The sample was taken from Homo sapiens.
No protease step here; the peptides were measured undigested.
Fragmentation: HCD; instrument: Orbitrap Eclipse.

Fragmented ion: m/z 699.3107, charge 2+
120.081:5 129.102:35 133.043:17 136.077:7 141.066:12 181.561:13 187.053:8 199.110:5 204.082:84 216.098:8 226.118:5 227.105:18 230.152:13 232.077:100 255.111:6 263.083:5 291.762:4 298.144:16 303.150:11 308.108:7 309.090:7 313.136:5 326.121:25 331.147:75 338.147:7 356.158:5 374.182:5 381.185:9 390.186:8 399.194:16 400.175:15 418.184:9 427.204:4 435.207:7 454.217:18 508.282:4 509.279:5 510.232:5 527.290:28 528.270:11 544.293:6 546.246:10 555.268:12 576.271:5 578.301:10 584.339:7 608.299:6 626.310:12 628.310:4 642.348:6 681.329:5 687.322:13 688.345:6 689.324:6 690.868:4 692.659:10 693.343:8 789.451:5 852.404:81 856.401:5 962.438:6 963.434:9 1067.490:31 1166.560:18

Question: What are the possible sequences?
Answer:
#1 C[Carbamidomethyl]AVSQPEATKC[Carbamidomethyl]F: confident

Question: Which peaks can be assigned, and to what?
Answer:
120.08	imm(F)
133.04	a1
199.11	PE-CO internal
204.08	a2
227.11	PE internal
230.15	TK internal
232.08	b2
298.14	PEA internal
303.15	a3
308.11	y2-H2O
313.14	b3-H2O
326.12	y2
331.15	b3
390.19	a4
399.19	PEAT internal
400.18	b4-H2O
418.18	b4
454.22	y3
527.29	PEATK internal
546.25	b5
555.27	y4
608.30	y5-H2O
626.31	y5
687.32	PEATKC[Carbamidomethyl] internal
852.40	y7
962.44	y8-H2O
963.43	y8-NH3
1067.49	y9
1166.56	y10